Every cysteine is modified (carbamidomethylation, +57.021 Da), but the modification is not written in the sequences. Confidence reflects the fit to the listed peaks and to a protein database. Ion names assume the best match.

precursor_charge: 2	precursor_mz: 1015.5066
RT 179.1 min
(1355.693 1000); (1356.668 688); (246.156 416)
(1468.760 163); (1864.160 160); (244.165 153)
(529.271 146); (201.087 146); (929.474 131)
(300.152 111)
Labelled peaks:
y2 +AR: 246.156
y5 +PAD: 529.271
y9: 929.474
y13: 1355.693
y14 +L: 1468.760
b2 +EA: 201.087
b3 +V: 300.152
Putative peptide: EAVFDLPTEVAESLPADAR (prob. 90%)
Modifications: none
Formula: C89H140N22O32
Precursor error: -0.9 ppm
Explained intensity: 68%
Bond coverage: 7 of 18
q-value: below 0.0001
Species: Pseudomonas aeruginosa
Precursor neutral mass: 2028.999 Da
Order taken from the database: E1-A2, F4-D5, P7-V10, A11-L14, P15-D17, A18-R19

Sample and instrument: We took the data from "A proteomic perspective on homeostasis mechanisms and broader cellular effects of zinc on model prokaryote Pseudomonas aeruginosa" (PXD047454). The sample was prepared from Pseudomonas aeruginosa PAO1. The sample: material: cells; medium: M9 minimal medium; time: 16 h (mid-log phase). Digested with trypsin. Measured on Q Exactive.